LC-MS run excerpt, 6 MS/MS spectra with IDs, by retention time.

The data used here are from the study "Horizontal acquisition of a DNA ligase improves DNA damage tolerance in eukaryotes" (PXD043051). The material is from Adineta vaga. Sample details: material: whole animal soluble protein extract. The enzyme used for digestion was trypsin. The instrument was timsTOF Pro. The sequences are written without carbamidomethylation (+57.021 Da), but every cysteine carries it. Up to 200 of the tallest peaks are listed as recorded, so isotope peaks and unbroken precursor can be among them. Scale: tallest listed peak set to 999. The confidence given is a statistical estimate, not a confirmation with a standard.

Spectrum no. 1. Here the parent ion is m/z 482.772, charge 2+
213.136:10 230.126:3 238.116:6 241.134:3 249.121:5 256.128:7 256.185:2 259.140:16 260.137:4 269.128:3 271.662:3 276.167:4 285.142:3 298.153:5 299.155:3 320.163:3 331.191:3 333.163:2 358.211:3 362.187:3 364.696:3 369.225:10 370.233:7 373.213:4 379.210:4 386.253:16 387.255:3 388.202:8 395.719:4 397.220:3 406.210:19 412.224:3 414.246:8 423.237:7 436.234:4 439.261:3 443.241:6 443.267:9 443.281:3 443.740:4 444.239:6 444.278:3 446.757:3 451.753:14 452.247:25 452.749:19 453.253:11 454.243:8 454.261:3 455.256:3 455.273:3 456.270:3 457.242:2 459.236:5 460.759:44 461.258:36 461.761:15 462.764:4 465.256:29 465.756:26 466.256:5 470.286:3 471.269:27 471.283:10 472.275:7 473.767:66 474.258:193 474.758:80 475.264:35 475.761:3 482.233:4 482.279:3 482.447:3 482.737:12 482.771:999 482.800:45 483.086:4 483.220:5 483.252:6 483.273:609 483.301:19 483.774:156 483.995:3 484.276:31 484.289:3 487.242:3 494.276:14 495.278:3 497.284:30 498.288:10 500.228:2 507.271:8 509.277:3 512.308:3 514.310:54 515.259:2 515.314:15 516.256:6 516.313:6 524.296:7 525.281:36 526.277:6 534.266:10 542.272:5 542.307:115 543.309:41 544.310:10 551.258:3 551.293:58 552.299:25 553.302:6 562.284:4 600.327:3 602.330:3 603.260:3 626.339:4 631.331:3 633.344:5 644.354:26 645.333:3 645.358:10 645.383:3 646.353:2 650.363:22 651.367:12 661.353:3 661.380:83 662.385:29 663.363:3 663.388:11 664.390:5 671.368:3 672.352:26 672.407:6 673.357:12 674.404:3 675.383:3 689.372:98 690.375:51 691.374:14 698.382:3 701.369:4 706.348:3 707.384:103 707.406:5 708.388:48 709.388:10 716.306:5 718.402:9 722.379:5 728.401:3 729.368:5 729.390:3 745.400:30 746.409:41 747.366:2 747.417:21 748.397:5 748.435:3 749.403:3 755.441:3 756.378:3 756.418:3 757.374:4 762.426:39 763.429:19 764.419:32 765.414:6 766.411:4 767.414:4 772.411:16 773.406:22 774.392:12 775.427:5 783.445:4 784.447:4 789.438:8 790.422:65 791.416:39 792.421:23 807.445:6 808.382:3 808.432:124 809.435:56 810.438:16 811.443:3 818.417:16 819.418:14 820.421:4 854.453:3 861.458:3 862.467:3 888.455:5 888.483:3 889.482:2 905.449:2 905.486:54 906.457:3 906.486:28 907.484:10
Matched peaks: 276.17 = y2 +TR; 423.24 = y3 +F; 494.28 = y4 +A; 551.29 = y5 +G; 650.36 = y6 +V; 707.38 = y7 +G; 808.43 = y8 +T; 414.25 = b4; 471.27 = b5 +G; 542.31 = b6 +A; 689.37 = b7 +F; 790.42 = b8 +T; 395.72 = b8++; 259.14 = y2-NH3; 406.21 = y3-NH3; 534.27 = y5-NH3; 633.34 = y6-NH3; 791.42 = y8-NH3; 241.13 = b2-NH3; 298.15 = b3-NH3; 397.22 = b4-NH3; 454.24 = b5-NH3; 524.30 = b6-H2O; 525.28 = b6-NH3; 671.37 = b7-H2O; 672.35 = b7-NH3; 772.41 = b8-H2O; 773.41 = b8-NH3; 386.25 = a4; 514.31 = a6; 661.38 = a7; 762.43 = a8; 473.77 = p-H2O++; 474.26 = p-NH3++; 482.77 = p++; 249.12 = int(FT); 320.16 = int(AFT); 387.26 = a4 13C; 472.28 = b5 13C; 474.76 = p-NH3++ 13C; 475.26 = p-NH3++ 13C2; 495.28 = y4 13C; 515.31 = a6 13C; 516.31 = a6 13C2; 543.31 = b6 13C; 544.31 = b6 13C2; 552.30 = y5 13C; 553.30 = y5 13C2; 651.37 = y6 13C; 662.39 = a7 13C; 663.39 = a7 13C2; 664.39 = a7 13C3; 673.36 = b7-NH3 13C; 690.38 = b7 13C; 691.37 = b7 13C2; 708.39 = y7 13C; 709.39 = y7 13C2; 763.43 = a8 13C; 792.42 = y8-NH3 13C; 809.44 = y8 13C; 810.44 = y8 13C2; 811.44 = y8 13C3
Peptide: RTGVGAFTR
Estimated confidence: 99%
Alternatives: none in contention
Modified residues: none
Bond coverage: 8 of 8
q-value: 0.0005
Stretches of unproven order: none

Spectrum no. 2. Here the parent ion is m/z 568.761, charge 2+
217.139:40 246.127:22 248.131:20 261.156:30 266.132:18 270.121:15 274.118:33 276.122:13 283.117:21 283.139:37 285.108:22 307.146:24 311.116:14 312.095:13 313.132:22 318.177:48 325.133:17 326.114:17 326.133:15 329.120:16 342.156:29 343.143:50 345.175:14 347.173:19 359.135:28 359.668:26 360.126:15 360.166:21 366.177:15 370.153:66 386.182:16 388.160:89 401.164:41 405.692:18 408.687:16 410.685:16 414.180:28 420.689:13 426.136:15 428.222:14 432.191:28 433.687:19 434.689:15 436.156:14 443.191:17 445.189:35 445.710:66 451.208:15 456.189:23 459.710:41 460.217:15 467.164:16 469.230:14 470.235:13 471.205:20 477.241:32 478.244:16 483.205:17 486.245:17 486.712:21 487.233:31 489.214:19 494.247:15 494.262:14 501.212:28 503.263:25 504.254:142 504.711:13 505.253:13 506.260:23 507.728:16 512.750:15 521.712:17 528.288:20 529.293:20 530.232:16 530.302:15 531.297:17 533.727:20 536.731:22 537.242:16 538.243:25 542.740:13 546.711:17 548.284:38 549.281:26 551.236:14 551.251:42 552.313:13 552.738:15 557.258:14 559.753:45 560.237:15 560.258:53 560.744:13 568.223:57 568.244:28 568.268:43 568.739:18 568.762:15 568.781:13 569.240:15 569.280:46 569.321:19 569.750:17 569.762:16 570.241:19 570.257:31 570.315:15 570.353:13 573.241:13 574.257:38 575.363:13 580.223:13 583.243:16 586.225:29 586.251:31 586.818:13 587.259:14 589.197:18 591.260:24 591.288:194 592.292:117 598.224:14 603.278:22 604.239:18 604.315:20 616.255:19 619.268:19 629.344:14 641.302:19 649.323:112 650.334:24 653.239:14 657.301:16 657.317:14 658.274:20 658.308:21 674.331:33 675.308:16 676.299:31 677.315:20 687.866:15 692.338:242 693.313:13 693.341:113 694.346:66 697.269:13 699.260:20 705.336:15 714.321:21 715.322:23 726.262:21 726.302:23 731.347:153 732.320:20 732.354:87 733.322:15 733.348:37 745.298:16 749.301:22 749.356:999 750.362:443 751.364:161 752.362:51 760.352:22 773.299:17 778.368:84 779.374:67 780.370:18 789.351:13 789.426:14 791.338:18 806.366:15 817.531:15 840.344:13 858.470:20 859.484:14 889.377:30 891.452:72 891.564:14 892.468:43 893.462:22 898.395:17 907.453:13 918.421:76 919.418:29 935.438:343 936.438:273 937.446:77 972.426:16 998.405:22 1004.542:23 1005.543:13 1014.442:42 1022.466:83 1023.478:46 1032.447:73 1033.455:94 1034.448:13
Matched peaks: 261.16 = y2 +NK; 318.18 = y3 +G; 504.25 = y4 +W; 591.29 = y5 +S; 692.34 = y6 +T; 749.36 = y7 +G; 935.44 = y8 +W; 1022.47 = y9 +S; 388.16 = b3 +NSW; 445.19 = b4 +G; 486.25 = y4-H2O; 487.23 = y4-NH3; 574.26 = y5-NH3; 674.33 = y6-H2O; 675.31 = y6-NH3; 731.35 = y7-H2O; 732.32 = y7-NH3; 366.18 = y7-H2O++; 918.42 = y8-NH3; 459.71 = y8-NH3++; 370.15 = b3-H2O; 559.75 = p-H2O++; 560.24 = p-NH3++; 568.76 = p++; 274.12 = int(SW); 432.19 = int(SWGT); 460.22 = y8-NH3++ 13C; 505.25 = y4 13C; 560.26 = p-H2O++ 13C; 592.29 = y5 13C; 693.34 = y6 13C; 694.35 = y6 13C2; 732.35 = y7-H2O 13C; 733.32 = y7-NH3 13C; 750.36 = y7 13C; 751.36 = y7 13C2; 752.36 = y7 13C3; 919.42 = y8-NH3 13C; 936.44 = y8 13C; 937.45 = y8 13C2; 1023.48 = y9 13C
Peptide: NSWGTSWGNK
Estimated confidence: 99%
Alternatives: none in contention
Modified residues: none
Bond coverage: 8 of 9
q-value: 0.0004
Stretches of unproven order: N9-K10

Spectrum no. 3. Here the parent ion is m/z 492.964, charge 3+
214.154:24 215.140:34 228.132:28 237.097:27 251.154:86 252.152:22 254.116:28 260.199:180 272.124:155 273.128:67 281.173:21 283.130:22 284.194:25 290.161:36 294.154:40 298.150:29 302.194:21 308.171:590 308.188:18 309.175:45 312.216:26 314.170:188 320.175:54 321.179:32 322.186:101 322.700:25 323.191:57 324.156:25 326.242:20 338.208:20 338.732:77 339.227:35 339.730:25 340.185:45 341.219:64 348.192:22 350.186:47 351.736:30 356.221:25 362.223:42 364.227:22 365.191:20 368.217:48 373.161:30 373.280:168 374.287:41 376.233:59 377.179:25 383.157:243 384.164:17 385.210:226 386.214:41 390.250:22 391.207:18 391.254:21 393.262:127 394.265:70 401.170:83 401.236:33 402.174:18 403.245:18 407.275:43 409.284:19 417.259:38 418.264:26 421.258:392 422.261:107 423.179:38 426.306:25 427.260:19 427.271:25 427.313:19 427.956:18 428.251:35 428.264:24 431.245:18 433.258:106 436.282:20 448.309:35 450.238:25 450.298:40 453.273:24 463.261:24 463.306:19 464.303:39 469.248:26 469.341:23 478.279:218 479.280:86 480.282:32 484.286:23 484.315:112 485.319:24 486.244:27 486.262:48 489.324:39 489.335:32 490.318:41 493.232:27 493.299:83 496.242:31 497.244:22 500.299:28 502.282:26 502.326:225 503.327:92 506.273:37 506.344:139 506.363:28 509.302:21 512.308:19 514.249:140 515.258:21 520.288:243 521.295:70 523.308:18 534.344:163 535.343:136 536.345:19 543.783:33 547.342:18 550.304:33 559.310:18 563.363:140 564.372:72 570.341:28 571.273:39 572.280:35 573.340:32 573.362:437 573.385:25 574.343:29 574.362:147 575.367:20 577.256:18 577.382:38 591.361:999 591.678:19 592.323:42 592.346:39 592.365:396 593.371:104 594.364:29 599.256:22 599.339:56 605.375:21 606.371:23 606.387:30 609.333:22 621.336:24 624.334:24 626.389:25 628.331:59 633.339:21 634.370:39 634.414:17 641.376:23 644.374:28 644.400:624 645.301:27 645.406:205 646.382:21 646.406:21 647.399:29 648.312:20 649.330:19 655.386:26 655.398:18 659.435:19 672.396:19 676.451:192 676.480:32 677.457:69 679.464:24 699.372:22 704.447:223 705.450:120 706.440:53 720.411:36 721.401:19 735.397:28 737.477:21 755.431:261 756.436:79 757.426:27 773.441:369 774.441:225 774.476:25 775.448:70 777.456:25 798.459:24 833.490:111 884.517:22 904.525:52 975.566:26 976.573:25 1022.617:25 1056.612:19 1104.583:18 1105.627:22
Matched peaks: 260.20 = y2 +IK; 373.28 = y3 +L; 502.33 = y4 +E; 573.36 = y5 +A; 644.40 = y6 +A; 322.70 = y6++; 773.44 = y7 +E; 308.17 = b3 +VAH; 421.26 = b4 +L; 534.34 = b5 +L; 591.36 = b6 +G; 704.45 = b7 +I; 833.49 = b8 +E; 904.53 = b9 +A; 975.57 = b10 +A; 484.32 = y4-H2O; 626.39 = y6-H2O; 755.43 = y7-H2O; 290.16 = b3-H2O; 403.25 = b4-H2O; 393.26 = a4; 506.34 = a5; 676.45 = a7; 254.12 = int(EAA-H2O); 272.12 = int(EAA); 314.17 = int(IEA); 322.19 = int(AHL); 338.21 = int(ELI-H2O); 356.22 = int(ELI); 385.21 = int(IEAA); 401.17 = int(EAAE); 273.13 = int(EAA) 13C; 309.18 = b3 13C; 374.29 = y3 13C; 386.21 = int(IEAA) 13C; 394.27 = a4 13C; 402.17 = int(EAAE) 13C; 422.26 = b4 13C; 485.32 = y4-H2O 13C; 503.33 = y4 13C; 574.36 = y5 13C; 575.37 = y5 13C2; 645.41 = y6 13C; 646.41 = y6 13C2; 677.46 = a7 13C; 705.45 = b7 13C; 756.44 = y7-H2O 13C; 774.44 = y7 13C; 775.45 = y7 13C2; 976.57 = b10 13C
Peptide: VAHLLGIEAAELIK
Estimated confidence: 99%
Alternatives: none in contention
Modified residues: none
Bond coverage: 10 of 13
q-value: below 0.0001
Stretches of unproven order: V1-H3, I13-K14

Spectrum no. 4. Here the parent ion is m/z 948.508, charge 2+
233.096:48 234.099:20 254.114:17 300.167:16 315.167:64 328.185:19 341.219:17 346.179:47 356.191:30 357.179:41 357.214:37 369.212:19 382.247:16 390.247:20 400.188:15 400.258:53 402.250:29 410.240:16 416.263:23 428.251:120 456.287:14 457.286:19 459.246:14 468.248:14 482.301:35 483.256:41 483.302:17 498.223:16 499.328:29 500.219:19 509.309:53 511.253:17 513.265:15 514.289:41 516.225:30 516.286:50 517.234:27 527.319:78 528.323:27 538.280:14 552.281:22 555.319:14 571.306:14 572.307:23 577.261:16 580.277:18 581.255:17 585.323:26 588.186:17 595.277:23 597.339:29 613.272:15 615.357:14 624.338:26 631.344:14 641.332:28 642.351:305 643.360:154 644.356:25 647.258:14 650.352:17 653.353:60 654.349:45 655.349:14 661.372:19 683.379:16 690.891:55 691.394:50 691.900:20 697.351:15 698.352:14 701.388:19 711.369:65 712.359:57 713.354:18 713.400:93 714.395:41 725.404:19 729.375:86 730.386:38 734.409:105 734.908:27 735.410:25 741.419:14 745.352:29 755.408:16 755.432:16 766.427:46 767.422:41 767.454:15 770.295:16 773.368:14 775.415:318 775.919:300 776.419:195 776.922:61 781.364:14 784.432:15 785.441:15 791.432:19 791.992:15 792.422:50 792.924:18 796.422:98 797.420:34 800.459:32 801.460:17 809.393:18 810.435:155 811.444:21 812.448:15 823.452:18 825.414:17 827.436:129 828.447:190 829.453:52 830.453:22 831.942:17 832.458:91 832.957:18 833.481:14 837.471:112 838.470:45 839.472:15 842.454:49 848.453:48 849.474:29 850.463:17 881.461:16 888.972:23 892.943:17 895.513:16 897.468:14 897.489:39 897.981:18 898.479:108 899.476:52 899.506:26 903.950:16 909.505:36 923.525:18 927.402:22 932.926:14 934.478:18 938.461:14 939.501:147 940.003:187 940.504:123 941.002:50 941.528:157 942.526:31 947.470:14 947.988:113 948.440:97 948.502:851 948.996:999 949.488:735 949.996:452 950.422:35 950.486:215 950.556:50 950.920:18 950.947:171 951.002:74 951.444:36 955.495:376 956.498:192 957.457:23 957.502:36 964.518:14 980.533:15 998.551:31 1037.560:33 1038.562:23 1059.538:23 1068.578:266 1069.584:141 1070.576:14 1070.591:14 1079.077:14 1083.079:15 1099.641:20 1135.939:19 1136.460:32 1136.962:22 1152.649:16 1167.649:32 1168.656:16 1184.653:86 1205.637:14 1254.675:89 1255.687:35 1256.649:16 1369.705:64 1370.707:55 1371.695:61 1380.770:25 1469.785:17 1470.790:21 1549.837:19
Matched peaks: 402.25 = y3 +QVR; 516.29 = y4 +N; 653.35 = y5 +H; 766.43 = y6 +L; 837.47 = y7 +A; 950.56 = y8 +L; 1184.65 = y10 +SF; 1380.77 = y12 +PV; 690.89 = y12++; 734.41 = y13++ +S; 848.45 = y15++ +LD; 516.23 = b5; 613.27 = b6 +P; 712.36 = b7 +V; 1059.54 = b10 +SFL; 1167.65 = y10-NH3; 725.40 = y13-H2O++; 498.22 = b5-H2O; 595.28 = b6-H2O; 781.36 = b8-H2O; 939.50 = p-H2O++; 940.00 = p-NH3++; 948.50 = p++; 691.39 = y12++ 13C; 691.90 = y12++ 13C2; 734.91 = y13++ 13C; 735.41 = y13++ 13C2; 838.47 = y7 13C; 839.47 = y7 13C2; 940.50 = p-NH3++ 13C; 941.00 = p-NH3++ 13C2; 949.00 = p++ 13C; 1168.66 = y10-NH3 13C
Peptide: EALDSPVSFLALHNQVR
Estimated confidence: 99%
Alternatives: none in contention
Modified residues: none
Bond coverage: 11 of 16
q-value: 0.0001
Stretches of unproven order: E1-A2, L3-D4, S8-F9, Q15-R17

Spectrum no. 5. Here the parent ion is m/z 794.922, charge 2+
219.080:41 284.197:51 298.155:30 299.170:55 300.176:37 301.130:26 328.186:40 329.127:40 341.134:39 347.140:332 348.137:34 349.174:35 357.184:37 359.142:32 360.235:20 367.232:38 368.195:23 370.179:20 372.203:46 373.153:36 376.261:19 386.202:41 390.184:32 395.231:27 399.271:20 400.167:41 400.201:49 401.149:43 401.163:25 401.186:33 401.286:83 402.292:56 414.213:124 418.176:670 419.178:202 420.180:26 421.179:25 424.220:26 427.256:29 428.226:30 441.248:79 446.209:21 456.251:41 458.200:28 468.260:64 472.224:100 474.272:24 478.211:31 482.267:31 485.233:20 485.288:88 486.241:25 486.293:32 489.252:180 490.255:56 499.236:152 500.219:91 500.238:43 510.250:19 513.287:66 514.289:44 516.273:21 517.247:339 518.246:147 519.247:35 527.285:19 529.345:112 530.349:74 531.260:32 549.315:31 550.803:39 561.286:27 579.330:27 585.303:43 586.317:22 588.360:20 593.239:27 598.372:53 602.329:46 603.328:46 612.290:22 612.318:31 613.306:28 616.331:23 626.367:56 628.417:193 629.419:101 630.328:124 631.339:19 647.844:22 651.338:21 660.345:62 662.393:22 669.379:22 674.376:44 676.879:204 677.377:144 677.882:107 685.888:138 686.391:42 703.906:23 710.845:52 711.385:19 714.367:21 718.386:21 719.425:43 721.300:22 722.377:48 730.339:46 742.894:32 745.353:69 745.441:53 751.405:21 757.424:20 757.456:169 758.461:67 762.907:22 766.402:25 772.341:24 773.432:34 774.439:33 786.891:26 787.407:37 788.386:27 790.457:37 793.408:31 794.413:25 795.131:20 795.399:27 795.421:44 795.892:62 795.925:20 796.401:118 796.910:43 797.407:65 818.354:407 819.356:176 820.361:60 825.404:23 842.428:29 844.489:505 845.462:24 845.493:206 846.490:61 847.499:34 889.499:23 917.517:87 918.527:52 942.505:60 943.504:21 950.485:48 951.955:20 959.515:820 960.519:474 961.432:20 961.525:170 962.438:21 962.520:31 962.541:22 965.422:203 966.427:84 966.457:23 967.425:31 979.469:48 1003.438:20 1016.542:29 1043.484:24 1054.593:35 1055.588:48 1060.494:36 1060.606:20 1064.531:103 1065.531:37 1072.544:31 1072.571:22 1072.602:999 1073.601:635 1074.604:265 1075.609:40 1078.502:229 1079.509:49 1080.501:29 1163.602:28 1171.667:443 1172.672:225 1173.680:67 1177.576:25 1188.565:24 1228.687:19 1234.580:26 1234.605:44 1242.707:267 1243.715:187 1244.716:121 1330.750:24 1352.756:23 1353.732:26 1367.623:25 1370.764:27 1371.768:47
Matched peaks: 401.29 = y3 +LLR; 529.35 = y4 +Q; 628.42 = y5 +V; 757.46 = y6 +E; 844.49 = y7 +S; 959.52 = y8 +D; 1072.60 = y9 +L; 1171.67 = y10 +V; 1242.71 = y11 +A; 1370.76 = y12 +Q; 685.89 = y12++; 751.41 = y13++ +M; 219.08 = b2 +SM; 347.14 = b3 +Q; 418.18 = b4 +A; 517.25 = b5 +V; 630.33 = b6 +L; 745.35 = b7 +D; 961.43 = b9 +SE; 1060.49 = b10 +V; 1188.57 = b11 +Q; 1054.59 = y9-H2O; 1352.76 = y12-H2O; 1353.73 = y12-NH3; 676.88 = y12-H2O++; 742.89 = y13-NH3++; 329.13 = b3-H2O; 400.17 = b4-H2O; 401.15 = b4-NH3; 499.24 = b5-H2O; 500.22 = b5-NH3; 612.32 = b6-H2O; 613.31 = b6-NH3; 489.25 = a5; 602.33 = a6; 284.20 = int(AVL); 299.17 = int(QAV); 328.19 = int(VLD); 419.18 = b4 13C; 420.18 = b4 13C2; 490.26 = a5 13C; 500.24 = b5-H2O 13C; 518.25 = b5 13C; 519.25 = b5 13C2; 530.35 = y4 13C; 629.42 = y5 13C; 677.38 = y12-H2O++ 13C; 677.88 = y12-H2O++ 13C2; 686.39 = y12++ 13C; 758.46 = y6 13C; 845.49 = y7 13C; 846.49 = y7 13C2; 847.50 = y7 13C3; 960.52 = y8 13C; 961.53 = y8 13C2; 962.44 = b9 13C; 962.52 = y8 13C3; 1073.60 = y9 13C; 1074.60 = y9 13C2; 1075.61 = y9 13C3; 1172.67 = y10 13C; 1173.68 = y10 13C2; 1243.72 = y11 13C; 1244.72 = y11 13C2
Peptide: SMQAVLDSEVQLLR
Estimated confidence: 99%
Alternatives: none in contention
Modified residues: none
Bond coverage: 11 of 13
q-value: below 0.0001
Stretches of unproven order: L12-R14

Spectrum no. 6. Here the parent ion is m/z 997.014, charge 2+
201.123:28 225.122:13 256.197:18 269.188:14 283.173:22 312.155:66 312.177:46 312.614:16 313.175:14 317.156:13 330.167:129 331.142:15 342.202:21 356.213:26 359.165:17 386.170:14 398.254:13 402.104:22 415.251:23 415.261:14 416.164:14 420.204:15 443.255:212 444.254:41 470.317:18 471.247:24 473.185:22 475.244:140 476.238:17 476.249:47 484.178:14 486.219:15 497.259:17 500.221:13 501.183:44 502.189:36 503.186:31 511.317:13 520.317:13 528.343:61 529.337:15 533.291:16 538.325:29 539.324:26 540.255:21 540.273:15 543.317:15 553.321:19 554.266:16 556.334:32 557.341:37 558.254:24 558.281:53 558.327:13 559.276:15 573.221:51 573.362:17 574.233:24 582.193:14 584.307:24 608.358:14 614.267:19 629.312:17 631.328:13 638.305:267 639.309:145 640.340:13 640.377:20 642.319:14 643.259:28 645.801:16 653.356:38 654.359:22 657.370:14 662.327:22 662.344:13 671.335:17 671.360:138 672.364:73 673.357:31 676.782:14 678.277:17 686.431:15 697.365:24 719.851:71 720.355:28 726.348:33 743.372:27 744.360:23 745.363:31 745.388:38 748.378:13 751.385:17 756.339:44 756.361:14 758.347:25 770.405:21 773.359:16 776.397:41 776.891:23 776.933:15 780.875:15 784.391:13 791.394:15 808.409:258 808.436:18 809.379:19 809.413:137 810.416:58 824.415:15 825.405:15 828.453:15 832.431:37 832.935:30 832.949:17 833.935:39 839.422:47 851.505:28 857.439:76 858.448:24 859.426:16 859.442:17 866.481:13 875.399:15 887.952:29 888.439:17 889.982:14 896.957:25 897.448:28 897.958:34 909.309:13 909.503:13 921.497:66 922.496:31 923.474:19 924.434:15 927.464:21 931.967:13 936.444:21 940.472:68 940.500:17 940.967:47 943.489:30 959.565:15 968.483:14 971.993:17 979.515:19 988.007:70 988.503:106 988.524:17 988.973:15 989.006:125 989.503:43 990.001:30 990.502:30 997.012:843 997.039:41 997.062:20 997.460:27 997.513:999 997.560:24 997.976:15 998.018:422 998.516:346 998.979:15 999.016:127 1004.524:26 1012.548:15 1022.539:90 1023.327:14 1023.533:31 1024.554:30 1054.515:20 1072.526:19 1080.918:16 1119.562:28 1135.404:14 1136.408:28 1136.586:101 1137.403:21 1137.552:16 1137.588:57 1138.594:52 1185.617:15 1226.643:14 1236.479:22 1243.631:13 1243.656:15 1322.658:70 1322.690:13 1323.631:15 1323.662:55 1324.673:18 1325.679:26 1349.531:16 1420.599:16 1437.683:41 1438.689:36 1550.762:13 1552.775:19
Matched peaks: 312.18 = y2 +HR; 475.24 = y3 +Y; 638.31 = y4 +Y; 751.39 = y5 +I; 808.41 = y6 +G; 921.50 = y7 +L; 1022.54 = y8 +T; 1136.59 = y9 +N; 1322.66 = y10 +W; 1437.68 = y11 +D; 1550.76 = y12 +L; 832.43 = y13++ +L; 896.96 = y14++ +E; 940.47 = y15++ +S; 201.12 = b2 +LS; 330.17 = b3 +E; 443.26 = b4 +L; 556.33 = b5 +L; 671.36 = b6 +D; 857.44 = b7 +W; 1072.53 = b9 +NT; 1185.62 = b10 +L; 791.39 = y6-NH3; 1004.52 = y8-H2O; 1119.56 = y9-NH3; 887.95 = y14-H2O++; 888.44 = y14-NH3++; 931.97 = y15-NH3++; 312.16 = b3-H2O; 538.33 = b5-H2O; 653.36 = b6-H2O; 839.42 = b7-H2O; 1054.52 = b9-H2O; 415.25 = a4; 988.01 = p-H2O++; 988.50 = p-NH3++; 997.01 = p++; 342.20 = int(LLD); 471.25 = int(ELLD); 444.25 = b4 13C; 476.25 = y3 13C; 639.31 = y4 13C; 654.36 = b6-H2O 13C; 672.36 = b6 13C; 809.41 = y6 13C; 810.42 = y6 13C2; 832.94 = y13++ 13C; 858.45 = b7 13C; 922.50 = y7 13C; 940.97 = y15++ 13C; 989.01 = p-NH3++ 13C; 989.50 = p-NH3++ 13C2; 990.00 = p-NH3++ 13C3; 1137.59 = y9 13C; 1138.59 = y9 13C2; 1323.66 = y10 13C; 1324.67 = y10 13C2; 1325.68 = y10 13C3; 1438.69 = y11 13C
Peptide: LSELLDWNTLGIYYHR
Estimated confidence: 99%
Alternatives: none in contention
Modified residues: none
Bond coverage: 14 of 15
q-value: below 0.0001
Stretches of unproven order: H15-R16